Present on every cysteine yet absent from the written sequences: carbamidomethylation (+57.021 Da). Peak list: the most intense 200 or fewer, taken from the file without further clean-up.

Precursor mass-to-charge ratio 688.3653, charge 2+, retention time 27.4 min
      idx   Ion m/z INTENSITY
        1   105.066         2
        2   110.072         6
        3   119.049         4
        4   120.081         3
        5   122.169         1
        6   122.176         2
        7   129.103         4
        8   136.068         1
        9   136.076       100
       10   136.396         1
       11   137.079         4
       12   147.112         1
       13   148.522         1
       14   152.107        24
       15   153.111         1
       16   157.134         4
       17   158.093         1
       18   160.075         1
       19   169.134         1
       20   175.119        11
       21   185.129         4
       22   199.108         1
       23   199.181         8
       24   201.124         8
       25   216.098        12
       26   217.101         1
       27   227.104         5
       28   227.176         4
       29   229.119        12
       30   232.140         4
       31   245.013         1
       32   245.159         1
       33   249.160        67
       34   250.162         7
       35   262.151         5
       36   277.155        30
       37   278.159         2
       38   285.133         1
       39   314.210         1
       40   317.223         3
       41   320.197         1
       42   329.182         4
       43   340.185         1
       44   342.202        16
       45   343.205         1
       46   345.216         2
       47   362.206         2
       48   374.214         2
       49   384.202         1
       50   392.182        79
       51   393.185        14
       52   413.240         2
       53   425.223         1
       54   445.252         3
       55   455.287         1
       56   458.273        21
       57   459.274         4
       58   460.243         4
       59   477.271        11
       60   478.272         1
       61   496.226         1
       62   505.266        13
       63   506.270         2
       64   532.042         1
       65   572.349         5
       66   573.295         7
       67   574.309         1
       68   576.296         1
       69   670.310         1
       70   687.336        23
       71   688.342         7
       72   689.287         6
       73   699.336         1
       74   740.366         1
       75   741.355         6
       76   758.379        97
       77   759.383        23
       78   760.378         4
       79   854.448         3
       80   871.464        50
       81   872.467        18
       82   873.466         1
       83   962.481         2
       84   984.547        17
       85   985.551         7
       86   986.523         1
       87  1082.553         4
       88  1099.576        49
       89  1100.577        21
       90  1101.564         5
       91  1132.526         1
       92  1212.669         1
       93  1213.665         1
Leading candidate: YLDLIANDK(+68.03)SR, probability 99%
Calculated mass: 1374.7143 Da
Cleavages seen: 9 of 10
Taxon: Escherichia coli
What each peak is: 175.119 = y1, 262.151 = y2, 458.273 = y3, 573.295 = y4, 758.379 = y6, 871.464 = y7, 984.547 = y8, 1099.576 = y9, 1212.669 = y10, 277.155 = b2, 392.182 = b3, 505.266 = b4, 158.093 = y1-NH3, 670.310 = y5-NH3, 740.366 = y6-H2O, 741.355 = y6-NH3, 1082.553 = y9-NH3, 249.160 = a2, 477.271 = a4, 157.134 = int IA-CO, 185.129 = int IA, 199.181 = int LI-CO, 201.124 = int LD-CO, 227.176 = int LI, 229.119 = int LD, 342.202 = int LDL, 413.240 = int DLIA, 455.287 = int LDLI, 136.076 = imm. Y, 137.079 = imm. Y 13C, 250.162 = a2 13C, 278.159 = b2 13C, 343.205 = int LDL 13C, 393.185 = b3 13C, 459.274 = y3 13C, 478.272 = a4 13C, 506.270 = b4 13C, 759.383 = y6 13C, 872.467 = y7 13C, 873.466 = y7 13C2, 985.551 = y8 13C, 1100.577 = y9 13C, 1213.665 = y10 13C

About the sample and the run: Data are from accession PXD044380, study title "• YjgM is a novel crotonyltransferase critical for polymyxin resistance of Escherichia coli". Sample from Escherichia coli. Sample details: material: whole-cell protein; genotype: wild type; extract: crotonyl-lysine peptide enrichment. Digestion was done with trypsin. The instrument was Q Exactive, and the fragmentation method was HCD.